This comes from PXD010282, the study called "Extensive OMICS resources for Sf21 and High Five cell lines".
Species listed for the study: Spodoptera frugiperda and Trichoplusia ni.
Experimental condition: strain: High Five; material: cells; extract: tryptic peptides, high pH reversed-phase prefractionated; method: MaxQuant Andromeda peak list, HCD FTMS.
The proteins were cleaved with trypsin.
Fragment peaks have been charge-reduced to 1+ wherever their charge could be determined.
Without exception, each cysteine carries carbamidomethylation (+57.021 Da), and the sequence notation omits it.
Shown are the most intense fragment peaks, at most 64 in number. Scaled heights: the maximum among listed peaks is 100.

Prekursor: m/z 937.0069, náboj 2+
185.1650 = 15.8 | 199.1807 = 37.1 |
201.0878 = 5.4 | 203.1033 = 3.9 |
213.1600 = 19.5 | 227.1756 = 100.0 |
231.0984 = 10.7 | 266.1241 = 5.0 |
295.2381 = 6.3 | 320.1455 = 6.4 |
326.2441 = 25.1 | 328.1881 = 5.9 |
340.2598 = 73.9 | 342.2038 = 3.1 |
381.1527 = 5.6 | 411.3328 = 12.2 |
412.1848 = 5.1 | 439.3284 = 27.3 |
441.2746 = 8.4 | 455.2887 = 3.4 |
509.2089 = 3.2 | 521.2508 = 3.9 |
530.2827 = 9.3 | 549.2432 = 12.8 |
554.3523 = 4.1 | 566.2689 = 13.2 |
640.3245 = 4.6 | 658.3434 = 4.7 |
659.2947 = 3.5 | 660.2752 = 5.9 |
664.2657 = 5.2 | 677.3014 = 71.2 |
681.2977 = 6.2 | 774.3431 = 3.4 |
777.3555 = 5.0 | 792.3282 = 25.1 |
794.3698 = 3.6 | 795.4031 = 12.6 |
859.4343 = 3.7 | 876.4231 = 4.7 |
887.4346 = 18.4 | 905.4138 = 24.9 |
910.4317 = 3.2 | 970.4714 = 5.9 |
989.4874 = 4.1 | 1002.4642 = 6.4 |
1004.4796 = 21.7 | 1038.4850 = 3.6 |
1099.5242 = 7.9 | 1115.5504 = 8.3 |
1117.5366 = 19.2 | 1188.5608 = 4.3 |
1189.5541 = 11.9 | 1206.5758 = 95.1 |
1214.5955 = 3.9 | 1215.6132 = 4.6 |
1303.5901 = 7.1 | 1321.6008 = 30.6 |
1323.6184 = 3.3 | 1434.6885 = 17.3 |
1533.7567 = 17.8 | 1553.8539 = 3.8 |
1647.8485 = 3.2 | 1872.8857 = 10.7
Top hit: LLIVLDPAQDHQPITEA
Confidence: high
Competing matches: none in contention
Mods: none; Mass error: -0.0 ppm; Bonds covered: 11 of 16; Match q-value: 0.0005; Order not fixed by the main ion series: P7-A8, P13-I14, T15-A17
Matched peaks: y3 320.1455, y5 530.2827, y6 658.3434, y7 795.4031, y8 910.4317, y9 1038.4850, y11 1206.5758, y12 1321.6008, y13 1434.6885, y14 1533.7567, b2 227.1756, b3 340.2598, b4 439.3284, y2-H2O 201.0878, y6-H2O 640.3245, y11-H2O 1188.5608, y11-NH3 1189.5541, y12-H2O 1303.5901, a2 199.1807, a4 411.3328, internal-IV-CO 185.1650, internal-TE-CO 203.1033, internal-IV 213.1600, internal-TE 231.0984, internal-HQ 266.1241, internal-LIV 326.2441, internal-VLD 328.1881, internal-QDH 381.1527, internal-DPAQ 412.1848, internal-IVLD 441.2746, internal-QDHQ 509.2089, internal-PAQDH 549.2432, internal-PAQDHQ 677.3014